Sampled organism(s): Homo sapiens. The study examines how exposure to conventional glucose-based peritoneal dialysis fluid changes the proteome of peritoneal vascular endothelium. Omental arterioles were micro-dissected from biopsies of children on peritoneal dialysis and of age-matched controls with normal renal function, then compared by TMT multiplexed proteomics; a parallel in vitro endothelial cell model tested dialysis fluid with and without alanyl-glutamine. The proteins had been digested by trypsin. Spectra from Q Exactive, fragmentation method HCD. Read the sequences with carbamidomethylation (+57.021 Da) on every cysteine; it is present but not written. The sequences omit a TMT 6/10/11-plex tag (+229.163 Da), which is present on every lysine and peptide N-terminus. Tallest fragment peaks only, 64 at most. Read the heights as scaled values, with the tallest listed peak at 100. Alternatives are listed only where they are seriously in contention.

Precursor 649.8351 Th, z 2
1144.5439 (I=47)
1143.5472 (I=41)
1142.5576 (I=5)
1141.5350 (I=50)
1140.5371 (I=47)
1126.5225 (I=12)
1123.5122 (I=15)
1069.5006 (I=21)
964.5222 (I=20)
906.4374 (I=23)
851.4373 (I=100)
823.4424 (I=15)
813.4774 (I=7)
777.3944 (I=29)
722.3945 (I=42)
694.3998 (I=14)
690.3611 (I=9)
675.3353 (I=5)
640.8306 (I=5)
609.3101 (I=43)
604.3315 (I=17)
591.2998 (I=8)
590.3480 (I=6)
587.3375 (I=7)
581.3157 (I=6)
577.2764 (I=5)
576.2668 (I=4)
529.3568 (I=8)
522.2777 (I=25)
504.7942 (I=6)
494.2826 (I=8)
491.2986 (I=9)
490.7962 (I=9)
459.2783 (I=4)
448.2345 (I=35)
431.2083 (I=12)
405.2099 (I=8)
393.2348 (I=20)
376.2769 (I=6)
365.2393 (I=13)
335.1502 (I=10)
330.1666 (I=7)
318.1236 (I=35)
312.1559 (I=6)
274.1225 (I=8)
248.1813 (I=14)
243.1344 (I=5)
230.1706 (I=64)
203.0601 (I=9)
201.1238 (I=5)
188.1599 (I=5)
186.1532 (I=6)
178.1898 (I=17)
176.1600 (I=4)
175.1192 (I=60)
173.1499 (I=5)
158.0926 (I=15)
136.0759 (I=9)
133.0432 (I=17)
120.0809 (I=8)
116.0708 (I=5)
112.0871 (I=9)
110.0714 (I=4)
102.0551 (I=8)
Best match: YESLELCR, almost certain, 99%
PTMs: only the fixed ones
Calculated mass: 1297.6539 Da
Explained intensity: 63%
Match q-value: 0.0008
Source protein: Clathrin heavy chain 1 (CLTC, Q00610)
Organism: Homo sapiens
Observed mass: 1297.656 Da
Residues the ladder does not order: none
Marked peaks: b5 at 851.4373 | cleaved tag at 230.1706 | y1 at 175.1192 | b3 at 609.3101 | b4 at 722.3945 | y3 at 448.2345 | y2-NH3 at 318.1236 | y6 at 777.3944 | b2 at 522.2777 | y7 at 906.4374 | b1 at 393.2348 | b6 at 964.5222 | imm C(cam) at 133.0432 | a5 at 823.4424 | y1-NH3 at 158.0926 | a4 at 694.3998 | a1 at 365.2393 | y3-NH3 at 431.2083 | y2 at 335.1502 | imm Y at 136.0759 | y5 at 690.3611 | imm R-NH3 at 112.0871 | b3-H2O at 591.2998 | imm E at 102.0551 | a2 at 494.2826 | int(LC) at 274.1225 | int(ESL) at 330.1666 | int(ESL-H2O) at 312.1559 | a3 at 581.3157 | y4 at 577.2764 | int(LE) at 243.1344 | precursor-H2O 2+ at 640.8306 | int(SL) at 201.1238